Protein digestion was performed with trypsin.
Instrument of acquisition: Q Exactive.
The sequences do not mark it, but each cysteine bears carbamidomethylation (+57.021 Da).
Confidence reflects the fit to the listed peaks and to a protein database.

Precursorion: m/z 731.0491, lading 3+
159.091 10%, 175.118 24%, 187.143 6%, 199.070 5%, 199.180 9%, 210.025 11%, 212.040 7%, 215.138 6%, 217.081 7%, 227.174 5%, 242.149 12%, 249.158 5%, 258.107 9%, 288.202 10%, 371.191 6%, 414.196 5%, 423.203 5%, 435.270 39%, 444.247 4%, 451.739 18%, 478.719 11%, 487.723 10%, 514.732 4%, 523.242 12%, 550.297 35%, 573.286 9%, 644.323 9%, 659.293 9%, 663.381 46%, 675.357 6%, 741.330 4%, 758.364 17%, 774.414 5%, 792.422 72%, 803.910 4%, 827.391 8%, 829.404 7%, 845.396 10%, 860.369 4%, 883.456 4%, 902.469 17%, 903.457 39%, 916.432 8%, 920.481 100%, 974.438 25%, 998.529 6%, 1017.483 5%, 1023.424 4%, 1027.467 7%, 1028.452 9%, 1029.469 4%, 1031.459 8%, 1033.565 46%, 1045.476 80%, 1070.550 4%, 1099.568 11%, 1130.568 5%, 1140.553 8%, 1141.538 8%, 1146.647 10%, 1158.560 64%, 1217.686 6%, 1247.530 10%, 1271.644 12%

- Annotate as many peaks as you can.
  175.12	y(1)
199.07	int. SE-H2O
199.18	int. LI-CO
217.08	int. SE
227.17	int. LI
242.15	int. IQ
258.11	int. QE
288.20	y(2)
371.19	int. IQE
414.20	b(8)-H2O^2
423.20	b(8)^2
435.27	y(3)
444.25	b(4)
451.74	y(7)-H2O^2
478.72	b(9)-H2O^2
487.72	b(9)^2
514.73	b(10)-NH3^2
523.24	b(10)^2
550.30	y(4)
573.29	b(5)
644.32	b(6)
663.38	y(5)
758.36	b(7)
792.42	y(6)
827.39	b(8)-H2O
845.40	b(8)
902.47	y(7)-H2O
903.46	y(7)-NH3
920.48	y(7)
974.44	b(9)
1017.48	a(10)
1027.47	b(10)-H2O
1028.45	b(10)-NH3
1033.57	y(8)
1045.48	b(10)
1130.57	a(11)
1140.55	b(11)-H2O
1141.54	b(11)-NH3
1146.65	y(9)
1158.56	b(11)
1217.69	y(10)
1271.64	b(12)

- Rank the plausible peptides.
  KSDLEANSEALIQEIDFLR
Reliability: 99%

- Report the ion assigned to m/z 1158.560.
  mz=1158.560; ion=b(11); description=the first 11 residues (KSDLEANSEAL), charge 1+

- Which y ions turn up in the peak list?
  y1, y2, y3, y4, y5, y6, y7, y8, y9 and y10.